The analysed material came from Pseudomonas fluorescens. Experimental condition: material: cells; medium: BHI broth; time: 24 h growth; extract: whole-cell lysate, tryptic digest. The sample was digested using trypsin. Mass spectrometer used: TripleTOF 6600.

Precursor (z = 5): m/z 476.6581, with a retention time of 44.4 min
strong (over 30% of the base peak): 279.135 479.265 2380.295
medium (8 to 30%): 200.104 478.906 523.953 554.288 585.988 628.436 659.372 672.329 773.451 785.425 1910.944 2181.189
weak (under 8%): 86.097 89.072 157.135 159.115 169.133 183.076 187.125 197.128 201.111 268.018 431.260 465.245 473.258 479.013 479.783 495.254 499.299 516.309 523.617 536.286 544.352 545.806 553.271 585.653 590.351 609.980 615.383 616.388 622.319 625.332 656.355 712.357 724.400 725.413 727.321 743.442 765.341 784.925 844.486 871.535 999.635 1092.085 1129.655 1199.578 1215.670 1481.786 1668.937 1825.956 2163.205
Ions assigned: y4 = 516.31 | y5 +V = 615.38 | y6 +Q = 743.44 | y7 +K = 871.54 | y8 +K = 999.64 | y12 = 1481.79 | y13^2 +S = 784.93 | y13^3 = 523.62 | y15^3 +SV = 585.65 | y16 +A = 1825.96 | b2 +AQ = 200.10 | b6 = 554.29 | b7 +A = 625.33 | b8 +S = 712.36 | b2-17 = 183.08 | b5-18 = 465.25 | b6-18 = 536.29 | p-17^5 = 473.26 | Imm-L/I = 86.10
First choice: AQPVSAASVSSEHEKKQVEVLR
Reliability: very likely, 90%
Mods: none
Bonds covered: 11 of 21
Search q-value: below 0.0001